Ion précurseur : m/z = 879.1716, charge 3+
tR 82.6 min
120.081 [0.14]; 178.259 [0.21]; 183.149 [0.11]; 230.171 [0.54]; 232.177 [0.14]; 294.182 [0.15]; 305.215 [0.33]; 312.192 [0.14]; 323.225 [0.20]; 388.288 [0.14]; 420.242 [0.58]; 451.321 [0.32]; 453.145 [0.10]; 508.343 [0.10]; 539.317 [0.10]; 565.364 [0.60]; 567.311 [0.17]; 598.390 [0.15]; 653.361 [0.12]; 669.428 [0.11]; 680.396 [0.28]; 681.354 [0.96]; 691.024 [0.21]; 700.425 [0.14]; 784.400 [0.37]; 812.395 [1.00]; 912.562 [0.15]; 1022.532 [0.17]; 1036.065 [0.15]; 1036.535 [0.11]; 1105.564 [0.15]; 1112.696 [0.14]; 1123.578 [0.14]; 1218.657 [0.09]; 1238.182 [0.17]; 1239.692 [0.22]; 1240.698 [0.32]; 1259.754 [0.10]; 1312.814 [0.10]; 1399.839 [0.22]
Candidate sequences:
* [TMTpro]-DFNMPLTISSLK[TMTpro]DGGK[TMTpro]	0.99
Mods: a TMTpro tag on the N-terminus, a TMTpro tag on K12 and a TMTpro tag on K16
Theoretical neutral mass: 2634.4873 Da
Matched intensity: 69%
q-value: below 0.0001
Protein: PDZ and LIM domain protein 5 (Pdlim5, Q8CI51)
Location: 23-38
Protein's organism: Mus musculus
Ion assignments:
812.40	b4
681.35	b3
565.36	y3
420.24	b1
784.40	a4
305.22	whole tag
451.32	y1
680.40	y4
1399.84	y8
1022.53	b6
567.31	b2
1105.56	b7-H2O
294.18	int PLT-H2O
912.56	y12^2+
1112.70	y5
1123.58	b7
312.19	int PLT
700.43	y8^2+
120.08	imm(F)
653.36	a3
508.34	y2
1312.81	y7
539.32	a2
1218.66	b8-H2O

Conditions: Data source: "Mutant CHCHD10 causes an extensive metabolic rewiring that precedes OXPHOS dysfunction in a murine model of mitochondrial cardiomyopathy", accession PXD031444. This one is from Mus musculus. Sample details: material: heart. Peptides were produced with trypsin as the protease. The mass spectrometer used was Orbitrap Fusion Lumos, with HCD as the fragmentation method.